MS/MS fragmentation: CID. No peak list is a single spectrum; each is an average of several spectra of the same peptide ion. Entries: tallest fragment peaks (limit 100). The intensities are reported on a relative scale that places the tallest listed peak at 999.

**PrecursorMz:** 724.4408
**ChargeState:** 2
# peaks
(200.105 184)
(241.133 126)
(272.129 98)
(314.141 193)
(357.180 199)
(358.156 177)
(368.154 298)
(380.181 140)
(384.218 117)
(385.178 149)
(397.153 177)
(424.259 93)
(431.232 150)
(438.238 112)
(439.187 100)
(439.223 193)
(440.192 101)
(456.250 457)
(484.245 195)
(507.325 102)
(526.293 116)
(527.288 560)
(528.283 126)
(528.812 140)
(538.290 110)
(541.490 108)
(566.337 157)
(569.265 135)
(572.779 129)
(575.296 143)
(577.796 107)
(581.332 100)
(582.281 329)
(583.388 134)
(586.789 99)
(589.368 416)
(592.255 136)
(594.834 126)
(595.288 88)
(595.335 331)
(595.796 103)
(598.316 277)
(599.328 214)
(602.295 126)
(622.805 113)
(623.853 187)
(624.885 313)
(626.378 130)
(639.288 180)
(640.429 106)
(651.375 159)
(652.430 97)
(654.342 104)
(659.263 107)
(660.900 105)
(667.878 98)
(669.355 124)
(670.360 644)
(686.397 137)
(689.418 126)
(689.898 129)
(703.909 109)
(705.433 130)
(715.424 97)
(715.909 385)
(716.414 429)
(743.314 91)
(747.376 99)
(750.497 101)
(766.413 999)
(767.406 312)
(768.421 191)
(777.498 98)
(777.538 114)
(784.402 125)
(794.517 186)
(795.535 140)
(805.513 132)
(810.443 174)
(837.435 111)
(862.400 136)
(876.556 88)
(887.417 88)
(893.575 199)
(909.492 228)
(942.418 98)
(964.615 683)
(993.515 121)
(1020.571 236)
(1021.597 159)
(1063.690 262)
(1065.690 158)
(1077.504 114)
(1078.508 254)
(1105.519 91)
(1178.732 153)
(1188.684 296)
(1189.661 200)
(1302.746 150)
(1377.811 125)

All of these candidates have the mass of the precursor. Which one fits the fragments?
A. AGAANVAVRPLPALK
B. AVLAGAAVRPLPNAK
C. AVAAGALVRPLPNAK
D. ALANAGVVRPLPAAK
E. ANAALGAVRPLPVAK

Answer: A
Matching the b and y ions to the spectrum gives 15 for A, 1 for B, 1 for C, 1 for D and 2 for E.

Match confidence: 0.99
Peaks accounted for: 794.517 [y7] | 893.575 [y8] | 964.615 [y9] | 1063.690 [y10] | 589.368 [y11(2+)] | 624.885 [y12(2+)] | 200.105 [b3] | 385.178 [b5] | 484.245 [b6] | 654.342 [b8] | 810.443 [b9] | 1020.571 [b11] | 1188.684 [b13] | 594.834 [b13(2+)] | 651.375 [b14(2+)] | 777.498 [y7-17] | 876.556 [y8-17] | 1302.746 [y13-17] | 368.154 [b5-17] | 357.180 [a5] | 456.250 [a6] | 715.424 [p-18(2+)] | 715.909 [p-17(2+)] | 314.141 [int GAAN] | 384.218 [int NVAV] | 424.259 [int AVRP] | 716.414 [p-17(2+) iso1]